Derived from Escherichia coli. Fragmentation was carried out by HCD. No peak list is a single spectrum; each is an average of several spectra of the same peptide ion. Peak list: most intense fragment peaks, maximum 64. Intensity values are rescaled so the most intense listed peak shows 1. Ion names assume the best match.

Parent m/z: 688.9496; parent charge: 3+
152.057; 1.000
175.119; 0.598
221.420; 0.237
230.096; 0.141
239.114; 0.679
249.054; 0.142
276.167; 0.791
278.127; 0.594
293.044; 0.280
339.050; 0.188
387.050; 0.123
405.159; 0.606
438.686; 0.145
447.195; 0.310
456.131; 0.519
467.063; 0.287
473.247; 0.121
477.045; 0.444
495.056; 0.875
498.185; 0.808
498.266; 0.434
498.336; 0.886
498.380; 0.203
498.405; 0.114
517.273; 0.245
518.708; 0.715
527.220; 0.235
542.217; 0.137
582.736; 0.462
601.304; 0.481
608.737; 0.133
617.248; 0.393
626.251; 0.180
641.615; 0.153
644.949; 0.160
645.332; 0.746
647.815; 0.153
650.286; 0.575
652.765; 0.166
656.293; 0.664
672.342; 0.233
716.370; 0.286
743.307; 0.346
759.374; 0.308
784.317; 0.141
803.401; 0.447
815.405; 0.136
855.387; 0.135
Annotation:
175.12 y1 +R
276.17 y2 +T
743.31 y7
405.16 b3 +C(cam)PF
542.22 b4 +H
784.32 b7 +QGG
518.71 b9²⁺ +HD
582.74 b10²⁺ +Q
626.25 b11²⁺ +S
517.27 y5-H3PO4
645.33 y7-H3PO4
716.37 y8-H3PO4
803.40 y9-H3PO4
855.39 y17-H3PO4²⁺
617.25 b11-H2O²⁺
652.77 b12-H2O²⁺
230.10 a2
656.29 prec-H3PO4³⁺
Suggested sequence: C(cam)PFHQGGHDQSAGAGTT(ph)TR
Match probability: 70%
Competing matches: C(cam)PFHQGGHDQSAGAGT(ph)TTR 25%
Same sequence; the site is what is uncertain.
From protein: Catalase-peroxidase (katG, P13029) | Residues: 16-34 | Taxon: Escherichia coli